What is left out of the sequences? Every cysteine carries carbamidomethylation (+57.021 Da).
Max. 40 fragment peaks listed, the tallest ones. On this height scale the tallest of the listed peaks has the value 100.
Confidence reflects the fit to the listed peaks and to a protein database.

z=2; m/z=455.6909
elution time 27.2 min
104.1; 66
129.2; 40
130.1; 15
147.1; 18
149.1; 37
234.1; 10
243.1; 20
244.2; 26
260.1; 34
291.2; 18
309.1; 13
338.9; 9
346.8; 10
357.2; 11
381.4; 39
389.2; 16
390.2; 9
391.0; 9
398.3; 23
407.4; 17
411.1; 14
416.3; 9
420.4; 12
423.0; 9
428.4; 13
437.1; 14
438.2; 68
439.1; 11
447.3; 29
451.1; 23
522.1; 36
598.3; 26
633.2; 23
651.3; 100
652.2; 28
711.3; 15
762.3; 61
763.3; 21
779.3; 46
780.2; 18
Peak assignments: y1 147.1; y2 234.1; y3 291.2; y4 451.1; y5 522.1; y6 651.3; y7 779.3; b2 260.1; b3 389.2; y1-H2O 129.2; y7-NH3 762.3; b2-NH3 243.1; y6 M+1 652.2; y7-NH3 M+1 763.3; y7 M+1 780.2
Proposed sequence: MQEACGSK
Confidence: 0.99
Competing matches: -
Mods: only the fixed ones | Elemental formula: C34H59N11O14S2 | Calculated monoisotopic mass: 909.3684 Da | Precursor error: -1.3 ppm | Bond coverage: 7 of 7 | Source protein: Ras GTPase-activating protein 3 (Rasa3, Q60790) | Residues: 747-754 | Observed mass: 909.367 Da | Order not shown by the fragments: none

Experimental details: The specimen is from Mus musculus. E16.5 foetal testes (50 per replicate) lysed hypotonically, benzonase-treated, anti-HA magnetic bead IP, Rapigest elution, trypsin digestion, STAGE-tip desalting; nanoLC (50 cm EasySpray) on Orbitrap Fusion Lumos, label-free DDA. The sample: material: foetal testis; time: embryonic day 16.5; genotype: Spocd1 HA-tagged (Spocd1HA/+); treatment: benzonase; extract: anti-HA immunoprecipitation. Digestion protease: trypsin. Which instrument and fragmentation? Orbitrap Fusion Lumos and HCD. Low-resolution MS/MS; allow 0.5 m/z on fragment masses.